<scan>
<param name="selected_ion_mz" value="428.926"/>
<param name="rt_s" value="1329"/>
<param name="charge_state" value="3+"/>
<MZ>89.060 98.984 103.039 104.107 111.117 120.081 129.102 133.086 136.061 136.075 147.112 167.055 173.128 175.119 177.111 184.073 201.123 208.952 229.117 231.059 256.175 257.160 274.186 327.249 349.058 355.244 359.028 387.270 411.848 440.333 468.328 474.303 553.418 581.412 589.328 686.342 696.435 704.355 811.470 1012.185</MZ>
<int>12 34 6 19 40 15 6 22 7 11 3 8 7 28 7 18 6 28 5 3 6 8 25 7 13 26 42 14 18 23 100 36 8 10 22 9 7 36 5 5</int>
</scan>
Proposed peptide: RVVLIDDSIVR
Confidence: 0.99
Modifications: none; Formula: C56H101N17O17; Cleavages seen: 9 of 10; Protein: Amidophosphoribosyltransferase (purF, A0A0H3C8U0); Precursor neutral mass: 1283.756 Da
Marked peaks:
| m/z | ion |
|---|---|
| 173.128 | internal SI-CO |
| 175.119 | y1 |
| 201.123 | internal SI |
| 229.117 | internal ID |
| 231.059 | internal DD |
| 256.175 | b2 |
| 257.160 | y2-NH3 |
| 274.186 | y2 |
| 327.249 | a3 |
| 355.244 | b3 |
| 387.270 | y3 |
| 440.333 | a4 |
| 468.328 | b4 |
| 474.303 | y4 |
| 553.418 | a5 |
| 581.412 | b5 |
| 589.328 | y5 |
| 686.342 | y6-H2O |
| 696.435 | b6 |
| 704.355 | y6 |
| 811.470 | b7 |

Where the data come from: organism=Caulobacter vibrioides NA1000. Sample details: strain: NA1000; material: cells; genotype: wild type; time: exponential phase; medium: PYE; extract: SCX fraction, IMAC phosphopeptide enrichment. Peptides were produced with trypsin as the protease. Mass spectrometer Q Exactive, fragmentation HCD.